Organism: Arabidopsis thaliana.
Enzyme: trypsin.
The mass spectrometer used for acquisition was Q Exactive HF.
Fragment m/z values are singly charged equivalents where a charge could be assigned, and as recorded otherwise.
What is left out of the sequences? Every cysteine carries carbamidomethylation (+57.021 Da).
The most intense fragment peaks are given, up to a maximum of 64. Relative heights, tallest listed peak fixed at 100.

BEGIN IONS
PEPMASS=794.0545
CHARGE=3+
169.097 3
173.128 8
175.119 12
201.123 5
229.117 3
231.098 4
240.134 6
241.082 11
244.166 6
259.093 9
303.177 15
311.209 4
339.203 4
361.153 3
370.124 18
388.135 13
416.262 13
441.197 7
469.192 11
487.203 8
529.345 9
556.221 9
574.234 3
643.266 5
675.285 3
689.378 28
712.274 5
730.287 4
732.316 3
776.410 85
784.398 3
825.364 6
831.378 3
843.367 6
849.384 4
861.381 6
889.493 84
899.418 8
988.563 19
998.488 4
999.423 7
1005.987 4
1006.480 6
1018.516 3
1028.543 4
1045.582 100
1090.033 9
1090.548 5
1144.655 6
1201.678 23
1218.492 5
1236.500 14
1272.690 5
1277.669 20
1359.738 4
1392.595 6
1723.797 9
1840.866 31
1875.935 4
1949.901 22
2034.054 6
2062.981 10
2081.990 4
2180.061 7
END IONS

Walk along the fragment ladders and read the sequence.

The precursor's neutral mass is 2379.142 Da, given m/z 794.0545 and charge 3+.

Take water plus a proton (19.018) as the start and read the y series from the C-terminus:
y1 175.119: +156.101 = R
y2 303.177: +128.058 = Q
y3 416.262: +113.085 = L/I
y4 529.345: +113.083 = L/I
y5 689.378: +160.033 = C(+57.02)
y6 776.410: +87.032 = S
y7 889.493: +113.083 = L/I
y8 988.563: +99.070 = V
y9 1045.582: +57.019 = G
y10 1144.655: +99.073 = V
y11 1201.678: +57.023 = G
y13 1359.738: +158.060 = possibly A + S, or G + T
Delta mass, final y ion to intact peptide (MH+): 1020.41 = unidentified residues

The b ladder begins at 1.007 (a proton) and is read from the N-terminus:
b2 259.093: +258.086 = perhaps E + E
b3 388.135: +129.042 = E
b4 487.203: +99.068 = V
b5 574.234: +87.031 = S
b ion 861.381: +287.147 = possibly M + R
b ion 1236.500: +375.119 = unidentified residues
b ion 1392.595: +156.095 = possibly R, or G + V

The complement of y 1359.738 lies 160.04 from b 861.381: C(+57.02)

That gives <gap 258.086>EVS<gap 287.147>C<gap 158.060>GVGVLSCLLQR; these steps do not settle the rest. Mass does not tell L from I, so L stands for either.

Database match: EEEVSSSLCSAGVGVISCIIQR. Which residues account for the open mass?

258.086: EE, 258.085 by calculation
287.147: SSL, 287.148 by calculation
158.060: SA, 158.069 by calculation
Total: 2379.141 Da calculated, 2379.142 Da from the precursor.

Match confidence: 99%
Peak assignments:
- internal SL-CO, 173.128
- y1, 175.119
- internal SL, 201.123
- internal EV, 229.117
- a2, 231.098
- b2-H2O, 241.082
- b2, 259.093
- y2, 303.177
- internal SLC, 361.153
- b3-H2O, 370.124
- b3, 388.135
- y3, 416.262
- b4-H2O, 469.192
- b4, 487.203
- y4, 529.345
- b5-H2O, 556.221
- b5, 574.234
- y5, 689.378
- b7-H2O, 730.287
- y6, 776.410
- b8-H2O, 843.367
- b8, 861.381
- y7, 889.493
- y8, 988.563
- y9, 1045.582
- y10, 1144.655
- y11, 1201.678
- b12-H2O, 1218.492
- b12, 1236.500
- y13, 1359.738
- b14, 1392.595
- y18-H2O, 1875.935